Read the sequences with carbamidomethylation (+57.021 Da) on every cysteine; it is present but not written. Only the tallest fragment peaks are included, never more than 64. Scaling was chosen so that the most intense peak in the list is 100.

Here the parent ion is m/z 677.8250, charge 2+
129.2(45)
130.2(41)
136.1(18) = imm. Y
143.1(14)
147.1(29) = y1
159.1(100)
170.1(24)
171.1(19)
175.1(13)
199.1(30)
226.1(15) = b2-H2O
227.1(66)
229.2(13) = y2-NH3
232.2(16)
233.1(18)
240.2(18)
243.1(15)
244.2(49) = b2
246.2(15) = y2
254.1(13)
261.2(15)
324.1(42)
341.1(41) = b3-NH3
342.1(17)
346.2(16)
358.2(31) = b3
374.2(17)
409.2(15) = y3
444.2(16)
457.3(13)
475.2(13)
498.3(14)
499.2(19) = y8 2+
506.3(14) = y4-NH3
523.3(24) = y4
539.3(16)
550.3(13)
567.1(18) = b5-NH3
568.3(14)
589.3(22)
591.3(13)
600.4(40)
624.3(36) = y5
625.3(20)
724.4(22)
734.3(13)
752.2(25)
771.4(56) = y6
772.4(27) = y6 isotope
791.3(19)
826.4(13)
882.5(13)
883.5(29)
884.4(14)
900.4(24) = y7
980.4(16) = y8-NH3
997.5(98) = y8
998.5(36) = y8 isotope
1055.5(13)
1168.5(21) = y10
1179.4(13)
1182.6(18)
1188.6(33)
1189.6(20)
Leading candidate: WGNPEFTNYVK, 99%
Theoretical neutral mass: 1353.6354 Da | Precursor mass error: +0.1 ppm | Share of listed intensity explained: 39% | Bond coverage: 10 of 10 | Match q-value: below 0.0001 | From protein: Aminopyrimidine aminohydrolase (Tery_0300, Q119P5) | Organism: Trichodesmium erythraeum

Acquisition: Species of origin: Trichodesmium erythraeum IMS101. Sample details: strain: IMS101. Proteins were digested with trypsin. Data acquired on Orbitrap Fusion. Fragment m/z values are accurate only to about 0.5.